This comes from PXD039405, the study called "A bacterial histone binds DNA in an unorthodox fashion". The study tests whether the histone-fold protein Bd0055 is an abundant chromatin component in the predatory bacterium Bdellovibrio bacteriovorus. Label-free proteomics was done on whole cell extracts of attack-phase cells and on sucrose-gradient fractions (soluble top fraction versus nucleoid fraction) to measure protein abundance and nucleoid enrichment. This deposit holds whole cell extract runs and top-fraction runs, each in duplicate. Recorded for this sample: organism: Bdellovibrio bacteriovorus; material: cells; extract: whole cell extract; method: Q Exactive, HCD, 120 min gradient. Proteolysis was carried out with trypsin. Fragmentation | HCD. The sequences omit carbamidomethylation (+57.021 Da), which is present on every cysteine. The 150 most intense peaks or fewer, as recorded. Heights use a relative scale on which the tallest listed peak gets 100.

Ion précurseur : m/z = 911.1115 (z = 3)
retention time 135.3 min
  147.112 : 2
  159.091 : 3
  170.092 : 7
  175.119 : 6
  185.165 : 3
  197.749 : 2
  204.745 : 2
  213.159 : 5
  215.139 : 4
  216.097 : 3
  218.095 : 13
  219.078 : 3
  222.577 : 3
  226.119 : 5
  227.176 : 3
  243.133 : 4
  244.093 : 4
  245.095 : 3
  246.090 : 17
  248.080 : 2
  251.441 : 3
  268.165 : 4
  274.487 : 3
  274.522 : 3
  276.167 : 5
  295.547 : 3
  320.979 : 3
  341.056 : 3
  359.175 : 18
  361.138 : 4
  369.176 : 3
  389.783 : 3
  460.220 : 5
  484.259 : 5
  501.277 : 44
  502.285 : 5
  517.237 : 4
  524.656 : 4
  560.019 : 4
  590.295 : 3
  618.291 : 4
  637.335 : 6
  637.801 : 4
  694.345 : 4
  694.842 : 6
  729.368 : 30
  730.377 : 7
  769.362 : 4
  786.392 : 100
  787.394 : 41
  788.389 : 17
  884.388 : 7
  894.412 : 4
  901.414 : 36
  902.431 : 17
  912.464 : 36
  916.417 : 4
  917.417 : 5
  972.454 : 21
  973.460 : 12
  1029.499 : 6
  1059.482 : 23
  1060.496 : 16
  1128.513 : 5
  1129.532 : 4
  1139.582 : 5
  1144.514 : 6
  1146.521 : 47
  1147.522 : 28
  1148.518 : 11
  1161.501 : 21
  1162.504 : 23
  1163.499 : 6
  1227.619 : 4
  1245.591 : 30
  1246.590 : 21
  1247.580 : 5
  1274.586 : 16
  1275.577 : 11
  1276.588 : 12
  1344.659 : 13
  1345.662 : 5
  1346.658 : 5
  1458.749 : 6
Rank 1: NMITGAAQMDGAILVVSSADGPMPQTR (firm, 99%)
Modifications: none | Molecular formula: C113H191N33O39S3 | Error: -0.5 ppm | Explained intensity: 71% | Taxon: Bdellovibrio bacteriovorus | Observed mass: 2730.313 Da | Order not fixed by the main ion series: N1-M2, G5-A12, P22-M23, P24-Q25
Annotation: 175.119 is y1, 185.165 is int LV-CO, 213.159 is int LV, 215.139 is int IT, 218.095 is a2, 226.119 is int PQ, 227.176 is int IL, 244.093 is int DGA, 246.090 is b2, 276.167 is y2, 359.175 is b3, 361.138 is int SSAD, 460.220 is b4, 501.277 is y4, 502.285 is y4 M+1, 729.368 is y6, 730.377 is y6 M+1, 769.362 is b8-H2O, 786.392 is y7, 787.394 is y7 M+1, 884.388 is y8-NH3, 901.414 is y8, 972.454 is y9, 973.460 is y9 M+1, 1059.482 is y10, 1128.513 is y11-H2O, 1146.521 is y11, 1147.522 is y11 M+1, 1148.518 is y11 M+2, 1161.501 is b12, 1162.504 is b12 M+1, 1163.499 is b12 M+2, 1245.591 is y12, 1246.590 is a13, 1274.586 is b13, 1344.659 is y13, 1345.662 is y13 M+1, 1346.658 is y13 M+2